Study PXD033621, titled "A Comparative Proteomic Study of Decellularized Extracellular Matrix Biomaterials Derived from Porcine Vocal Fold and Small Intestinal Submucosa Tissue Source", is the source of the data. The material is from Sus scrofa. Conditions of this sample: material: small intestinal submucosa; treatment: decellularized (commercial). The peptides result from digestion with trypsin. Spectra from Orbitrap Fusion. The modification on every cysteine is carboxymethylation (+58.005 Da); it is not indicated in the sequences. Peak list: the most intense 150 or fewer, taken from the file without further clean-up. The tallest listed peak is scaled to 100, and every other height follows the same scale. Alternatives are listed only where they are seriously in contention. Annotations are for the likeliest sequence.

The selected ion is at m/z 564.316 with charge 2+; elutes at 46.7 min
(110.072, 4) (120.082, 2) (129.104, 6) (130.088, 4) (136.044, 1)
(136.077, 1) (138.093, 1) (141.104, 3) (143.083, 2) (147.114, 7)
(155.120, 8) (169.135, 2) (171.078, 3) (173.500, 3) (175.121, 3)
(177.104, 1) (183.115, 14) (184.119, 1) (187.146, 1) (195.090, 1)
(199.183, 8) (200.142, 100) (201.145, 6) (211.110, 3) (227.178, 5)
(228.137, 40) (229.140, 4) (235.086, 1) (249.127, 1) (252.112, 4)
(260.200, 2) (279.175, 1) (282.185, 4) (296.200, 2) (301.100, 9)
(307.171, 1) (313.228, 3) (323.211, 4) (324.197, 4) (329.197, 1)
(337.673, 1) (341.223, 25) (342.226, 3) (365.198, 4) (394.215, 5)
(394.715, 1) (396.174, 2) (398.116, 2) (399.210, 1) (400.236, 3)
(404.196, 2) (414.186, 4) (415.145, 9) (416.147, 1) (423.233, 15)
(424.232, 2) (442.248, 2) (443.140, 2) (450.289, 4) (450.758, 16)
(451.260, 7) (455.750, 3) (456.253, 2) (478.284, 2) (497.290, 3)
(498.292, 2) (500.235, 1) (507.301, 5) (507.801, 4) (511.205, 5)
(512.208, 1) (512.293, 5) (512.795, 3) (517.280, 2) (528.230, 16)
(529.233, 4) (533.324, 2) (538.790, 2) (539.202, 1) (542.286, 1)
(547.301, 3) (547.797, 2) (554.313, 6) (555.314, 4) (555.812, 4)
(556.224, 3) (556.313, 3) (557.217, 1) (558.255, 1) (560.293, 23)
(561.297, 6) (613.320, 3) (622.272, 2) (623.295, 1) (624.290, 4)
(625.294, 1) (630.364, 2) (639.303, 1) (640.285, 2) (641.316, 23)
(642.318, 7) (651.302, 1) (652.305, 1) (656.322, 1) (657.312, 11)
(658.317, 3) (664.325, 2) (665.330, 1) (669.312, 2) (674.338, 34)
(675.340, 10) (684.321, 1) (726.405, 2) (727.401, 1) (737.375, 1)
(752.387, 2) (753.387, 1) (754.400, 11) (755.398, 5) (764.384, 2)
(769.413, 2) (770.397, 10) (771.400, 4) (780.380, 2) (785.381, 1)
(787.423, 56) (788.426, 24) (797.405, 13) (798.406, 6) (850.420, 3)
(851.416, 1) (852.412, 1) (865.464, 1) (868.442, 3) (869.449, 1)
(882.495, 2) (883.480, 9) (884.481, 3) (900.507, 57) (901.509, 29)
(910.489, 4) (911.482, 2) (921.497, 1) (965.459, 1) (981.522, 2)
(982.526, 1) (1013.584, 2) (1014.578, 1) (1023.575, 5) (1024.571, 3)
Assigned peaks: 110.072: imm. H; 129.104: y1-H2O+; 130.088: y1-NH3+; 147.114: y1+; 199.183: int. LL-CO; 200.142: a2+; 201.145: a2+ 13C; 211.110: b2-NH3+; 227.178: int. LL; 228.137: b2+; 229.140: b2+ 13C; 252.112: int. NH; 260.200: y2+; 301.100: int. HM[Dioxidation]; 313.228: a3+; 323.211: b3-H2O+; 324.197: b3-NH3+; 337.673: y5++; 341.223: b3+; 342.226: b3+ 13C; 365.198: int. LNH; 394.215: y6++; 394.715: y6++ 13C; 414.186: int. HM[Dioxidation]I; 415.145: int. NHM[Dioxidation]; 416.147: int. NHM[Dioxidation] 13C; 423.233: y3+; 424.232: y3+ 13C; 442.248: y7-NH3++; 450.758: y7++; 451.260: y7++ 13C; 478.284: int. LLNH; 507.301: y8++; 507.801: y8++ 13C; 528.230: int. LNHM[Dioxidation]; 529.233: int. LNHM[Dioxidation] 13C; 542.286: y4-H2O+; 555.812: precursor-NH3++; 556.313: precursor-NH3++ 13C; 560.293: y4+; 561.297: y4+ 13C; 657.312: y5-NH3+; 658.317: y5-NH3+ 13C; 674.338: y5+; 675.340: y5+ 13C; 770.397: y6-NH3+; 771.400: y6-NH3+ 13C; 787.423: y6+; 788.426: y6+ 13C; 868.442: b7+; 869.449: b7+ 13C; 883.480: y7-NH3+; 884.481: y7-NH3+ 13C; 900.507: y7+; 901.509: y7+ 13C; 981.522: b8+; 982.526: b8+ 13C; 1013.584: y8+
Proposed sequence: NLLLNHM[Dioxidation]IK, probability 0.90
Calculated monoisotopic mass: 1126.6169 Da
Matched intensity: 71%
Backbone bonds with an ion: 8 of 8
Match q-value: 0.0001
Residues the ladder does not order: none